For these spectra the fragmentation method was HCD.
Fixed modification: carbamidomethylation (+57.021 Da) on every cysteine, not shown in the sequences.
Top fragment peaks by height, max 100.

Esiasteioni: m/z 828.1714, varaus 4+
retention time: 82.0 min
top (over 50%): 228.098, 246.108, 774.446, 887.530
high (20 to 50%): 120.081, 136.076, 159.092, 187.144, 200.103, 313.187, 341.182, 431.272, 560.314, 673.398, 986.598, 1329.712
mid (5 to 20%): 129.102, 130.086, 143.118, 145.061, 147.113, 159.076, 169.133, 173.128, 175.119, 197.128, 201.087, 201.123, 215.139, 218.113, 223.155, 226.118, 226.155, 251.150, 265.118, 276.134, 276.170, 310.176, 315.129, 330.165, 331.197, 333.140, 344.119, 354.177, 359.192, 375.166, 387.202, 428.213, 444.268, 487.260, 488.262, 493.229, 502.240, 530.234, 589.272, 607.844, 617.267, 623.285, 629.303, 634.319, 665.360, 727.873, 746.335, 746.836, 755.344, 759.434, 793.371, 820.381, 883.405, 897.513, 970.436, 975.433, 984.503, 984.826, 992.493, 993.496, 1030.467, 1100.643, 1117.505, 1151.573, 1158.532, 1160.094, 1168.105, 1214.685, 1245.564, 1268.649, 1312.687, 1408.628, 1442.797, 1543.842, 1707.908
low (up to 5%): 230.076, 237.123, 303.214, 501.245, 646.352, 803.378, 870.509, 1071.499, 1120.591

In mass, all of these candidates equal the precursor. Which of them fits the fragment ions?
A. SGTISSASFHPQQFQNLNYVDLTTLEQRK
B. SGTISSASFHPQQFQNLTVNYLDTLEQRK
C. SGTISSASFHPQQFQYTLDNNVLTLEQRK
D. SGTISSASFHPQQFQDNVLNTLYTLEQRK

C fits best. How many b and y ions match? 11 for A, 11 for B, 20 for C and 11 for D.

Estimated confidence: 99%
Peak labels:
120.081  F immonium
129.102  y1-H2O
130.086  y1-NH3
136.076  Y immonium
145.061  b2
147.113  y1
159.076  int. GT
173.128  int. IS-CO
187.144  int. TI-CO
197.128  int. TI-H2O
201.123  int. IS
215.139  int. TI
218.113  a3
226.118  int. PQ
228.098  b3-H2O
230.076  int. DN
237.123  int. YT-CO
246.108  b3
265.118  int. YT
276.134  int. QF
303.214  y2
330.165  int. TLD
331.197  a4
333.140  int. SSAS
341.182  b4-H2O
344.119  int. DNN
354.177  int. PQQ
359.192  b4
428.213  b5-H2O
431.272  y3
444.268  y7++
493.229  int. YTLD
501.245  int. PQQF
560.314  y4
607.844  y10++
629.303  int. PQQFQ
665.360  y11++
673.398  y5
774.446  y6
793.371  b15-H2O++
820.381  b9-H2O
870.509  y7-NH3
887.530  y7
986.598  y8
1100.643  y9
1168.105  y19++
1214.685  y10
1312.687  y11-NH3
1329.712  y11
1442.797  y12
1543.842  y13